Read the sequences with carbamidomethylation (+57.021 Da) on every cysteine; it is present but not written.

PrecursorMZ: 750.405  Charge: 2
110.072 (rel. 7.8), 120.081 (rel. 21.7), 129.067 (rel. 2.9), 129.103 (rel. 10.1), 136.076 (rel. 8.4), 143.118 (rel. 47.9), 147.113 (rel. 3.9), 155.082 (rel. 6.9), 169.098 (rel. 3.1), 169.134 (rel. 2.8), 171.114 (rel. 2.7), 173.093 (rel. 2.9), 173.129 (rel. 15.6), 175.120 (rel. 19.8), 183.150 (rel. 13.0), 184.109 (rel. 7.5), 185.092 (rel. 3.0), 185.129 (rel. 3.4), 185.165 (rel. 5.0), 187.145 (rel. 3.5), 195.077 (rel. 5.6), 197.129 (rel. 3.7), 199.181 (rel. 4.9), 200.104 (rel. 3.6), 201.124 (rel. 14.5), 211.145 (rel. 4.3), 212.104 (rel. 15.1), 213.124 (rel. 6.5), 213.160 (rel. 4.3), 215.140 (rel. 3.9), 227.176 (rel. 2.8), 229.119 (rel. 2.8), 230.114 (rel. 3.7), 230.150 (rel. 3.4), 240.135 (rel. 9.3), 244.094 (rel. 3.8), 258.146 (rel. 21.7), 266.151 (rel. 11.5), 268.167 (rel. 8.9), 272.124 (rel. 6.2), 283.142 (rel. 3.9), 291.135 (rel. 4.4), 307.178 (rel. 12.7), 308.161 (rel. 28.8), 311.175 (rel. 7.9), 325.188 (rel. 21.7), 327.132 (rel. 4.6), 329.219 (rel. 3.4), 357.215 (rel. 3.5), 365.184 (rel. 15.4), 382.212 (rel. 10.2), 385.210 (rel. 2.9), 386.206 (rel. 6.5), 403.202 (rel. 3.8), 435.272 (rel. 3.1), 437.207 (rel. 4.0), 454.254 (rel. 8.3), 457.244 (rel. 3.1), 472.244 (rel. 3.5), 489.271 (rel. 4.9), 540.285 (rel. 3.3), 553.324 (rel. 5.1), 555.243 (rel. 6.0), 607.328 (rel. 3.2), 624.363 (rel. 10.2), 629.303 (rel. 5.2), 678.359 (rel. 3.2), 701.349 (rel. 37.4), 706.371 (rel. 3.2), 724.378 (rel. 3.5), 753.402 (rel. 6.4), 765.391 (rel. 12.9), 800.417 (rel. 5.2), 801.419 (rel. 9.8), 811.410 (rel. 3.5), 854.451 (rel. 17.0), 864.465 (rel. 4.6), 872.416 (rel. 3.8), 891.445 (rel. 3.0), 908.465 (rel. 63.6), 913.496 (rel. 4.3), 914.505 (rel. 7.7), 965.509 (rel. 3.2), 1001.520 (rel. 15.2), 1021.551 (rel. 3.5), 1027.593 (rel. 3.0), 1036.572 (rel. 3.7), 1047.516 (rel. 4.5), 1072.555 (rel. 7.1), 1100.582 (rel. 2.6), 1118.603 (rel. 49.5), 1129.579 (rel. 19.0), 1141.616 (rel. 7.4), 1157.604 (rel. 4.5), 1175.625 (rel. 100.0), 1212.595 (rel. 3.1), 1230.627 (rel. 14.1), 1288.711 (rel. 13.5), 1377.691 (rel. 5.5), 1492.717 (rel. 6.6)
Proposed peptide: NPIGPLPSSIYWR
Certainty: 99%
PTMs: none; Molecular formula: C71H106N18O18; Intensity explained: 53%; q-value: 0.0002; Protein: DUF4232 domain-containing protein (SRIMR7_17040, A0ABY3Z0N2); Residues: 6-18; Protein's organism: Streptomyces rimosus; Observed mass: 1498.795 Da; Order not shown by the fragments: N1-P2, S9-W12
Matched peaks: 1175.63 (y10+) | 908.47 (y7+) | 1118.60 (y9+) | 143.12 (int. IG-CO) | 308.16 (b3-NH3+) | 325.19 (b3+) | 175.12 (y1+) | 173.13 (int. SI-CO) | 365.18 (b4-NH3+) | 212.10 (b2+) | 201.12 (int. SI) | 1288.71 (y11+) | 183.15 (int. PI-CO) | 307.18 (b3-H2O+) | 382.21 (b4+) | 268.17 (int. PIG) | 136.08 (imm(Y)) | 184.11 (a2+) | 155.08 (int. GP) | 272.12 (int. PSS) | 195.08 (b2-NH3+) | 1157.60 (y10-H2O+) | 211.15 (int. PI) | 724.38 (y5+) | 811.41 (y6+) | 1021.55 (y8+) | 706.37 (y5-H2O+) | 891.45 (y7-NH3+) | 185.09 (int. PS) | 385.21 (int. LPSS) | 171.11 (int. IG)

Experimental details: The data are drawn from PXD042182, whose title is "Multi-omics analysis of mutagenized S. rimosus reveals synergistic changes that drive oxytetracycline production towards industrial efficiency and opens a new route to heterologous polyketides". Source species: Streptomyces rimosus subsp. rimosus. Recorded for this sample: material: cells. Digested with trypsin. Instrument for these spectra: Q Exactive HF. These are deconvoluted peaks, so an ion of higher charge, the precursor included, can appear at its 1+ m/z.